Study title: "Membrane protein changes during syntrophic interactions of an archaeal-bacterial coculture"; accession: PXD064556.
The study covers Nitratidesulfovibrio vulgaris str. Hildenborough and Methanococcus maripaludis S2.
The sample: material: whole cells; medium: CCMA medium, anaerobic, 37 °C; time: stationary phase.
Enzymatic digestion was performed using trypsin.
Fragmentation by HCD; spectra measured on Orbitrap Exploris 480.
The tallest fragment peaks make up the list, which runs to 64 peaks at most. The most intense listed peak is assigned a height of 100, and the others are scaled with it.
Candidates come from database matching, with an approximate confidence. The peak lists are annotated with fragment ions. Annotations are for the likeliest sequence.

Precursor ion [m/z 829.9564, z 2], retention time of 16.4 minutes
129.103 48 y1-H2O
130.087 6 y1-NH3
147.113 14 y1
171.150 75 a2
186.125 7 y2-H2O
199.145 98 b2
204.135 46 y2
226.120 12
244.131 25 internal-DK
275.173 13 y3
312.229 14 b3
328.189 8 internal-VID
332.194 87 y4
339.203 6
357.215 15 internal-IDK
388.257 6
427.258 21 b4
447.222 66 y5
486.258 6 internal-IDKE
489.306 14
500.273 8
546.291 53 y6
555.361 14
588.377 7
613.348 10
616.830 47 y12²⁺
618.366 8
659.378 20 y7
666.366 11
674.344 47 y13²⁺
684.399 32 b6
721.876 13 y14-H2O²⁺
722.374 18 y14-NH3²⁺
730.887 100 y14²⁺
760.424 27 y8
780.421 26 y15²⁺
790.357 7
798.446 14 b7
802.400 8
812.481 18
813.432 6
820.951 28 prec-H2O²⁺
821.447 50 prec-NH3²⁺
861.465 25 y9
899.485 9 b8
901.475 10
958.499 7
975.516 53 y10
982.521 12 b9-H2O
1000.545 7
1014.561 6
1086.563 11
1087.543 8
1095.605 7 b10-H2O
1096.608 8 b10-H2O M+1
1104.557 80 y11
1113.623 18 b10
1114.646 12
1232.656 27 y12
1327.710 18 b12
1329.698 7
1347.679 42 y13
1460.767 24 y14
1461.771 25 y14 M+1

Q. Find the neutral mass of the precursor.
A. By the relation M = (m/z − 1.00728) × 2, M is 1657.898 Da.

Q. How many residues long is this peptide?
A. 16 amino acid residues.

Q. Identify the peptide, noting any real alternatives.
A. VVIDKENTTIVDGAGK 0.99